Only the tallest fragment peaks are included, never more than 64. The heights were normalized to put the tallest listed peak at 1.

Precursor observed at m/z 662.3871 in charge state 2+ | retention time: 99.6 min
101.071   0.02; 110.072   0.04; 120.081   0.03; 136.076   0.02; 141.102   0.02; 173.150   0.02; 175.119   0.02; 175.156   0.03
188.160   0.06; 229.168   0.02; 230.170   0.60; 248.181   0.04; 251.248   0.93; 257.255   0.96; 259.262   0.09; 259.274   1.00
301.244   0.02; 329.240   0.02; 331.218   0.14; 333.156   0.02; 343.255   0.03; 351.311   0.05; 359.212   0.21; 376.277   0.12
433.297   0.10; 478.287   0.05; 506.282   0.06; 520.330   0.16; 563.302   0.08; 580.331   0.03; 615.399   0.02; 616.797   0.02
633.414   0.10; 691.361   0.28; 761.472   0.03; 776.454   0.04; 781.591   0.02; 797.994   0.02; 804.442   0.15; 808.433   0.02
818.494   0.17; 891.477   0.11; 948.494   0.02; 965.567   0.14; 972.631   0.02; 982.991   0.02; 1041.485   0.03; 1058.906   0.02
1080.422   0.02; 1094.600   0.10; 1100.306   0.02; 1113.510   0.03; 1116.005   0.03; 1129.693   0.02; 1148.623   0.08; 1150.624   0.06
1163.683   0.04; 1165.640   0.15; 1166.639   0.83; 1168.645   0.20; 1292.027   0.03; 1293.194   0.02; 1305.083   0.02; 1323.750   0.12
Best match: [TMT6plex]-EFGQLSGK[TMT6plex]
Probability correct: 99%
Mods: a TMT 6/10/11-plex tag on the N-terminus and a TMT 6/10/11-plex tag on K8
Precursor error: -0.3 ppm
Cleavages seen: 7 of 7
From protein: Dolichyl-diphosphooligosaccharide--protein glycosyltransferase subunit 2 (MGAL_10B046486, A0A8B6DX16)
Residues: 472-479
Taxon: Mytilus galloprovincialis
Neutral mass: 1322.760 Da
Ions assigned:
376.277,y1
433.297,y2
520.330,y3
633.414,y4
761.472,y5
818.494,y6
965.567,y7
359.212,b1
506.282,b2
563.302,b3
691.361,b4
804.442,b5
891.477,b6
948.494,b7
615.399,y4-H2O
331.218,a1
478.287,a2
776.454,a5
333.156,int. FGQ
101.071,Imm-Q
120.081,Imm-F
230.170,tag ion

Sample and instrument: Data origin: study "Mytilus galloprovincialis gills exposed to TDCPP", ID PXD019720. The sample comes from Mytilus galloprovincialis. Sample details: run type: fraction series; material: gills; mixed conditions: control, solvent control (acetone) and TDCPP 10 µg/L at 7 and 28 days; extract: high pH reversed-phase peptide fraction; fraction: fraction 5. Protein digestion was performed with trypsin. Instrument for these spectra: LTQ Orbitrap Elite.